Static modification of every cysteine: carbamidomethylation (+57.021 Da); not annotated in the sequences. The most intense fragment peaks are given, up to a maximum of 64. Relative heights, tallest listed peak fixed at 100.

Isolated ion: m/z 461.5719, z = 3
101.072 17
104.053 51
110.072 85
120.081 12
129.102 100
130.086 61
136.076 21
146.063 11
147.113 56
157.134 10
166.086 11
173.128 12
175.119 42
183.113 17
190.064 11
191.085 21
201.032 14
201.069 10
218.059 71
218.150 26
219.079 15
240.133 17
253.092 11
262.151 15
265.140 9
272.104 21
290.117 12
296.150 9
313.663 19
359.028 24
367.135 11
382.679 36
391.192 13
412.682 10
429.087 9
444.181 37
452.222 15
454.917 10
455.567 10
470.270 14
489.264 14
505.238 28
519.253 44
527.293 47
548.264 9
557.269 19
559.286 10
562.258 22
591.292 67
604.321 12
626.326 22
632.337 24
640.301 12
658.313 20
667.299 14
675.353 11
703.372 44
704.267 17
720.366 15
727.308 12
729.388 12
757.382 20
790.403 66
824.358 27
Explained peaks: 147.113 y1 +K, 489.264 y4 +DNI, 626.326 y5 +H, 313.663 y5++, 470.270 y8++ +ITV, 444.181 b4, 557.269 b5 +I, 658.313 b6 +T, 757.382 b7 +V, 505.238 b9++ +HD, 562.258 b10++ +N, 129.102 y1-H2O, 130.086 y1-NH3, 640.301 b6-H2O, 729.388 a7, 455.567 precursor-H2O+++, 367.135 internal HDN, 110.072 immonium H
Proposed peptides:
1. GRDDITVHDNIK | firm
Chemical formula: C57H95N19O21 | Calculated monoisotopic mass: 1381.6950 Da | Bonds covered: 8 of 11 | Protein: Glycoprotein endo-alpha-1,2-mannosidase-like protein (MANEAL, Q5VSG8) | Taxon: Homo sapiens | Neutral mass: 1381.694 Da | Order taken from the database: G1-D4

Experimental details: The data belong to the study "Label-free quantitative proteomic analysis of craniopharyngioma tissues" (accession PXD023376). Origin (species): Homo sapiens. The sample: material: tumor tissue; clinical group: adamantinomatous craniopharyngioma. The protease used was trypsin. Spectra were recorded on Q Exactive Plus using HCD fragmentation.